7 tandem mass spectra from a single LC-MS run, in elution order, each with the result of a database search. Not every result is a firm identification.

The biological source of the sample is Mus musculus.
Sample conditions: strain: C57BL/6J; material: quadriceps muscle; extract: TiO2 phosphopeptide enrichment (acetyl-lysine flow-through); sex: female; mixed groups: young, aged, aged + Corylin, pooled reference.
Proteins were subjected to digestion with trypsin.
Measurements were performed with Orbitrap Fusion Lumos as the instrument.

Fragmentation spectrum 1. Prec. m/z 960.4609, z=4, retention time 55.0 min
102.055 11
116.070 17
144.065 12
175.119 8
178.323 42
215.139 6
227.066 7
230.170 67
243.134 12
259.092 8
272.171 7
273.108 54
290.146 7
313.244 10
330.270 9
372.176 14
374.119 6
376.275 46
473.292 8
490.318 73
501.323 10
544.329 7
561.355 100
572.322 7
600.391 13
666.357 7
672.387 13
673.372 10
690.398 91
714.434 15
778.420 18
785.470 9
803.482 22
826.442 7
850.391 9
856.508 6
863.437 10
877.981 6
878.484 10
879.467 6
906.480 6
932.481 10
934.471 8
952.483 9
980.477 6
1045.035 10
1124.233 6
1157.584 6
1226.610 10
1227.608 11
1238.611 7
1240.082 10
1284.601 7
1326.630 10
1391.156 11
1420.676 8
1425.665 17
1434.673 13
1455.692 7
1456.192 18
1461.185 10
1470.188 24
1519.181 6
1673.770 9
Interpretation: (+229.16)-VTAVNAAGNSEPSEASNFISC(+45.99)REPSYTPGPPSAPR via the M+3 peak (tentative, 60%) / (+229.16)-VTAVNAAGN(+0.98)SEPSEASNFISC(+45.99)REPSYTPGPPSAPR via the M+2 peak (speculative, 20%) / (+229.16)-VTAVNAAGNSEPSEASN(+0.98)FISC(+45.99)REPSYTPGPPSAPR via the M+2 peak (speculative, 5%)
The extra dalton could be deamidation or an isotope peak.
Explained peaks (first sequence):
102.055 11 immonium E
116.070 17 none
144.065 12 none
175.119 8 y1
178.323 42 none
215.139 6 none
227.066 7 none
230.170 67 whole tag
243.134 12 none
259.092 8 none
272.171 7 y2
273.108 54 none
290.146 7 none
313.244 10 none
330.270 9 none
372.176 14 none
374.119 6 none
376.275 46 none
473.292 8 none
490.318 73 none
501.323 10 b3
544.329 7 none
561.355 100 none
572.322 7 none
600.391 13 b4
666.357 7 none
672.387 13 none
673.372 10 none
690.398 91 none
714.434 15 b5
778.420 18 y8
785.470 9 b6
803.482 22 none
826.442 7 none
850.391 9 none
856.508 6 b7
863.437 10 none
877.981 6 none
878.484 10 none
879.467 6 y9
906.480 6 none
932.481 10 none
934.471 8 none
952.483 9 none
980.477 6 none
1045.035 10 none
1124.233 6 none
1157.584 6 none
1226.610 10 y12
1227.608 11 y12 isotope
1238.611 7 none
1240.082 10 none
1284.601 7 none
1326.630 10 none
1391.156 11 none
1420.676 8 none
1425.665 17 none
1434.673 13 none
1455.692 7 none
1456.192 18 none
1461.185 10 none
1470.188 24 b26-H2O++
1519.181 6 none
1673.770 9 none

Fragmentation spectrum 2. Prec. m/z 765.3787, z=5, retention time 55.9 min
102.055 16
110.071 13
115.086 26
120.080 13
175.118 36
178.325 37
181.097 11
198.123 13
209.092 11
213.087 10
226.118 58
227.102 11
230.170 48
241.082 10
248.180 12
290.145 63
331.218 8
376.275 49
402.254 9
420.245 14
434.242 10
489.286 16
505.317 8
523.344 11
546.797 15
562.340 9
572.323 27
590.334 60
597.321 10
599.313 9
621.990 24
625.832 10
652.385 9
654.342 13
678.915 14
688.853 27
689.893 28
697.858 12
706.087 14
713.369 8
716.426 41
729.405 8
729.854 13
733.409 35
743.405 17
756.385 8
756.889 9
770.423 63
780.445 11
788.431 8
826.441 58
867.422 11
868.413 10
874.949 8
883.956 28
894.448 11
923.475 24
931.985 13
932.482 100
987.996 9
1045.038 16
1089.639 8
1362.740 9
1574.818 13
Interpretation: (+229.16)-TASTPT(+79.97)PPQTGGSLEPQPN(+0.98)GESPQVAVIIRPDDR (good, 90%)
Explained peaks:
102.055 16 immonium E
110.071 13 none
115.086 26 none
120.080 13 none
175.118 36 y1
178.325 37 none
181.097 11 none
198.123 13 internal PQ-CO
209.092 11 internal EP-H2O
213.087 10 internal PN(+0.98)
226.118 58 internal PQ
227.102 11 internal EP
230.170 48 whole tag
241.082 10 none
248.180 12 none
290.145 63 y2
331.218 8 b1
376.275 49 none
402.254 9 b2
420.245 14 none
434.242 10 y7-NH3++
489.286 16 b3
505.317 8 none
523.344 11 none
546.797 15 none
562.340 9 a4
572.323 27 b4-H2O
590.334 60 b4
597.321 10 none
599.313 9 none
621.990 24 y17+++
625.832 10 none
652.385 9 none
654.342 13 none
678.915 14 none
688.853 27 none
689.893 28 y12++
697.858 12 none
706.087 14 none
713.369 8 none
716.426 41 none
729.405 8 none
729.854 13 none
733.409 35 y13++
743.405 17 none
756.385 8 none
756.889 9 none
770.423 63 b6-H3PO4
780.445 11 none
788.431 8 none
826.441 58 y15++
867.422 11 none
868.413 10 none
874.949 8 y16-H2O++
883.956 28 y16++
894.448 11 none
923.475 24 y17-H2O++
931.985 13 none
932.482 100 y17++
987.996 9 y18-NH3++
1045.038 16 y19++
1089.639 8 none
1362.740 9 none
1574.818 13 none

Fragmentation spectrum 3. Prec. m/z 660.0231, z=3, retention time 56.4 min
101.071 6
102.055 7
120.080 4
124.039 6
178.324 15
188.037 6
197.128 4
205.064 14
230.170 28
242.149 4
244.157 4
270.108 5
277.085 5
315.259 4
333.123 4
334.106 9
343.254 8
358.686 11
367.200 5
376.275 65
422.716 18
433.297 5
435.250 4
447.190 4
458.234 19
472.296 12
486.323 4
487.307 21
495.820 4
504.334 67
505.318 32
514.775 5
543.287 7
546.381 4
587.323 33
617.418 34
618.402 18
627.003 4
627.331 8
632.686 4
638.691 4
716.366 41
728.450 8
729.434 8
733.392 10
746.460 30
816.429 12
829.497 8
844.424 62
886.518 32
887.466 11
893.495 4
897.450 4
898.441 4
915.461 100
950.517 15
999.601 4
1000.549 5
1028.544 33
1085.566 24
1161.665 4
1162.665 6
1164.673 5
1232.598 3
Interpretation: (+229.16)-IEDEQALGM(+15.99)Q(+0.98)LQK(+229.16) (fair, 75%) / (+229.16)-IEDEQALGM(+15.99)QLQ(+0.98)K(+229.16) (speculative, 15%)
Too few site-determining ions to place the modification firmly.
Explained peaks (first sequence):
101.071 6 immonium Q
102.055 7 immonium E
120.080 4 none
124.039 6 none
178.324 15 none
188.037 6 none
197.128 4 none
205.064 14 internal GM(+15.99)
230.170 28 whole tag
242.149 4 internal LQ
244.157 4 y2-NH3++
270.108 5 none
277.085 5 internal M(+15.99)Q(+0.98)
315.259 4 a1
333.123 4 none
334.106 9 internal GM(+15.99)Q(+0.98)
343.254 8 b1
358.686 11 none
367.200 5 none
376.275 65 y1
422.716 18 none
433.297 5 none
435.250 4 none
447.190 4 internal LGM(+15.99)Q(+0.98)
458.234 19 none
472.296 12 b2
486.323 4 y2-H2O
487.307 21 y2-NH3
495.820 4 none
504.334 67 y2
505.318 32 none
514.775 5 none
543.287 7 none
546.381 4 none
587.323 33 b3
617.418 34 y3
618.402 18 none
627.003 4 none
627.331 8 none
632.686 4 none
638.691 4 prec-CH4SO+++
716.366 41 b4
728.450 8 y4-H2O
729.434 8 y4-NH3
733.392 10 none
746.460 30 y4
816.429 12 a5
829.497 8 y5-CH4SO
844.424 62 b5
886.518 32 y6-CH4SO
887.466 11 a6
893.495 4 y5
897.450 4 b6-H2O
898.441 4 b6-NH3
915.461 100 b6
950.517 15 y6
999.601 4 y7-CH4SO
1000.549 5 a7
1028.544 33 b7
1085.566 24 b8
1161.665 4 none
1162.665 6 none
1164.673 5 none
1232.598 3 b9

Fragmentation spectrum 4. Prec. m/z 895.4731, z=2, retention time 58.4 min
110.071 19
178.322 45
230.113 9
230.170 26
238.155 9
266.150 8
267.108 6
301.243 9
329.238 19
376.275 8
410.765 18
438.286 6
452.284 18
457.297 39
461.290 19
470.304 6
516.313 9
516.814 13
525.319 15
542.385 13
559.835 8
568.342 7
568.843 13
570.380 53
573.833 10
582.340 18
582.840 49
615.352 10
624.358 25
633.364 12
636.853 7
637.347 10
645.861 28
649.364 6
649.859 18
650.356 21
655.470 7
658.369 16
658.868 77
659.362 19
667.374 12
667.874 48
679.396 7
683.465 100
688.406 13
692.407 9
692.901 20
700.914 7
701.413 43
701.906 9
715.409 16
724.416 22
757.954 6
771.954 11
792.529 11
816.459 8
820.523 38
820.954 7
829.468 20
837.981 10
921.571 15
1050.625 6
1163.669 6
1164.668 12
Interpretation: (+229.16)-VQLLHTQNTS(+79.97)LIN (fair, 80%) / (+229.16)-VQLLHTQNT(+79.97)SLIN (speculative, 15%)
Too few site-determining ions to place the modification firmly.
Explained peaks (first sequence):
110.071 19 immonium H
178.322 45 none
230.113 9 none
230.170 26 whole tag
238.155 9 none
266.150 8 none
267.108 6 none
301.243 9 a1
329.238 19 b1
376.275 8 none
410.765 18 none
438.286 6 none
452.284 18 b6-H2O++
457.297 39 b2
461.290 19 b6++
470.304 6 none
516.313 9 b7-H2O++
516.814 13 none
525.319 15 b7++
542.385 13 a3
559.835 8 none
568.342 7 none
568.843 13 none
570.380 53 b3
573.833 10 none
582.340 18 b8++
582.840 49 none
615.352 10 none
624.358 25 none
633.364 12 none
636.853 7 none
637.347 10 none
645.861 28 none
649.364 6 none
649.859 18 none
650.356 21 none
655.470 7 a4
658.369 16 none
658.868 77 none
659.362 19 none
667.374 12 b10-H3PO4++
667.874 48 none
679.396 7 none
683.465 100 b4
688.406 13 none
692.407 9 none
692.901 20 none
700.914 7 none
701.413 43 none
701.906 9 none
715.409 16 none
724.416 22 none
757.954 6 none
771.954 11 none
792.529 11 a5
816.459 8 none
820.523 38 b5
820.954 7 none
829.468 20 none
837.981 10 none
921.571 15 b6
1050.625 6 none
1163.669 6 b8
1164.668 12 none

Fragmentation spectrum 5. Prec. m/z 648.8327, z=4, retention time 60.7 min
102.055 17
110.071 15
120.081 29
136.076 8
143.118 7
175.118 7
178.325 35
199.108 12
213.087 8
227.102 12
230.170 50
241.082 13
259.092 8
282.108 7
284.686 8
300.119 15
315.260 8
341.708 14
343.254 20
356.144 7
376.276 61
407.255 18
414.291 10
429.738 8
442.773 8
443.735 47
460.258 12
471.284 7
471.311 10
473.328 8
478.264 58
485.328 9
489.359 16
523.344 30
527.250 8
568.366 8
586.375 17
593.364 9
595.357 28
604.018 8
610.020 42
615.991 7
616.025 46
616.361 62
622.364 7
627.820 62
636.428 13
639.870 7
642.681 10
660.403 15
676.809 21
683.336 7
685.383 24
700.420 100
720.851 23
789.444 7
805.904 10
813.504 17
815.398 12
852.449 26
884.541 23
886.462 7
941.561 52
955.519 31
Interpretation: (+229.16)-IAATNLAGIGQ(+0.98)PSDPS(+79.97)EHFK(+229.16) (good, 85%) / other (speculative, 15%)
Explained peaks:
102.055 17 immonium E
110.071 15 immonium H
120.081 29 immonium F
136.076 8 none
143.118 7 none
175.118 7 none
178.325 35 none
199.108 12 internal Q(+0.98)P-CO
213.087 8 internal DP
227.102 12 internal Q(+0.98)P
230.170 50 whole tag
241.082 13 none
259.092 8 none
282.108 7 internal PSD-H2O
284.686 8 none
300.119 15 internal PSD
315.260 8 a1
341.708 14 none
343.254 20 b1
356.144 7 none
376.276 61 y1
407.255 18 none
414.291 10 b2
429.738 8 y5-H3PO4++
442.773 8 none
443.735 47 none
460.258 12 none
471.284 7 none
471.311 10 none
473.328 8 none
478.264 58 y6-H3PO4++
485.328 9 b3
489.359 16 none
523.344 30 y2
527.250 8 y6++
568.366 8 b4-H2O
586.375 17 b4
593.364 9 none
595.357 28 none
604.018 8 none
610.020 42 none
615.991 7 none
616.025 46 none
616.361 62 none
622.364 7 none
627.820 62 y9-H3PO4++
636.428 13 none
639.870 7 none
642.681 10 none
660.403 15 y3
676.809 21 y9++
683.336 7 none
685.383 24 none
700.420 100 b5
720.851 23 y11-H3PO4++
789.444 7 y4
805.904 10 y13-H3PO4++
813.504 17 b6
815.398 12 none
852.449 26 none
884.541 23 b7
886.462 7 none
941.561 52 b8
955.519 31 y6-H3PO4

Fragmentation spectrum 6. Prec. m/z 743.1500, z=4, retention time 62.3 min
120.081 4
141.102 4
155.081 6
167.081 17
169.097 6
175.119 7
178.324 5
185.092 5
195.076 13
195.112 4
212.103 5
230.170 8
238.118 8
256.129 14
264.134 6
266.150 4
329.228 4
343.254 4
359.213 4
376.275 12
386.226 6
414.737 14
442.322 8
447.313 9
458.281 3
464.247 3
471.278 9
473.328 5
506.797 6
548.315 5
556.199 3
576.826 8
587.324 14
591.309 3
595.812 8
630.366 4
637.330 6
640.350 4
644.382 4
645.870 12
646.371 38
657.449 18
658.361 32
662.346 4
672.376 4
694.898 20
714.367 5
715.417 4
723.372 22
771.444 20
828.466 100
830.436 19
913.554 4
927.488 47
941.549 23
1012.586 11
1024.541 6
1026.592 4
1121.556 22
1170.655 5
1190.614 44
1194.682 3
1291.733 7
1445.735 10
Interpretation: (+229.16)-Q(-17.03)VEALGLATGVSPAPGTPSPPPAATVTDR (speculative, 35%) / other (fair, 65%)
Explained peaks:
120.081 4 none
141.102 4 none
155.081 6 none
167.081 17 none
169.097 6 none
175.119 7 y1
178.324 5 none
185.092 5 none
195.076 13 none
195.112 4 none
212.103 5 none
230.170 8 whole tag
238.118 8 internal SPA-H2O
256.129 14 internal SPA
264.134 6 none
266.150 4 internal PAP
329.228 4 none
343.254 4 none
359.213 4 none
376.275 12 none
386.226 6 none
414.737 14 none
442.322 8 none
447.313 9 none
458.281 3 none
464.247 3 y9++
471.278 9 none
473.328 5 none
506.797 6 none
548.315 5 none
556.199 3 none
576.826 8 none
587.324 14 none
591.309 3 y5
595.812 8 y12-H2O++
630.366 4 none
637.330 6 none
640.350 4 b4
644.382 4 none
645.870 12 none
646.371 38 none
657.449 18 none
658.361 32 none
662.346 4 y6
672.376 4 none
694.898 20 none
714.367 5 none
715.417 4 none
723.372 22 y15-H2O++
771.444 20 none
828.466 100 none
830.436 19 y8
913.554 4 none
927.488 47 y9
941.549 23 none
1012.586 11 none
1024.541 6 y10
1026.592 4 none
1121.556 22 none
1170.655 5 none
1190.614 44 y12-H2O
1194.682 3 none
1291.733 7 none
1445.735 10 y15-H2O

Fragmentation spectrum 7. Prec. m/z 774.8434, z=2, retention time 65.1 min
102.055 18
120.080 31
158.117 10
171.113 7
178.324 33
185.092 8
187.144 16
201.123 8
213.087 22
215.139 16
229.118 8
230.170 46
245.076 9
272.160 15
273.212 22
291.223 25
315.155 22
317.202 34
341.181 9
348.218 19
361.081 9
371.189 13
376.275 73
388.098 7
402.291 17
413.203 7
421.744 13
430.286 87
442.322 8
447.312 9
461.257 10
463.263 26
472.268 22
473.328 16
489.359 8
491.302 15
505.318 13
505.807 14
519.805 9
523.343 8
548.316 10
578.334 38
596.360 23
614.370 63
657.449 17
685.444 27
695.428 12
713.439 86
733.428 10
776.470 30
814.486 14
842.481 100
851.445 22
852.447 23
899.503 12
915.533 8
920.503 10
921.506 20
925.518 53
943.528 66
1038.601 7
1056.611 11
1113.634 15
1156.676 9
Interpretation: (+229.16)-SLPSVETLGC(+45.99)T(+79.97)S (fair, 70%) / (+229.16)-SLPSVETLGC(+45.99)TS(+79.97) (speculative, 25%)
Too few site-determining ions to place the modification firmly.
Explained peaks (first sequence):
102.055 18 immonium E
120.080 31 none
158.117 10 none
171.113 7 none
178.324 33 none
185.092 8 none
187.144 16 none
201.123 8 none
213.087 22 none
215.139 16 none
229.118 8 none
230.170 46 whole tag
245.076 9 none
272.160 15 internal TLG
273.212 22 none
291.223 25 none
315.155 22 none
317.202 34 b1
341.181 9 none
348.218 19 none
361.081 9 none
371.189 13 none
376.275 73 none
388.098 7 none
402.291 17 a2
413.203 7 internal PSVE
421.744 13 none
430.286 87 b2
442.322 8 none
447.312 9 none
461.257 10 none
463.263 26 none
472.268 22 none
473.328 16 none
489.359 8 none
491.302 15 none
505.318 13 none
505.807 14 none
519.805 9 none
523.343 8 none
548.316 10 none
578.334 38 none
596.360 23 b4-H2O
614.370 63 b4
657.449 17 none
685.444 27 a5
695.428 12 b5-H2O
713.439 86 b5
733.428 10 none
776.470 30 none
814.486 14 a6
842.481 100 b6
851.445 22 none
852.447 23 none
899.503 12 none
915.533 8 a7
920.503 10 none
921.506 20 none
925.518 53 b7-H2O
943.528 66 b7
1038.601 7 b8-H2O
1056.611 11 b8
1113.634 15 b9
1156.676 9 none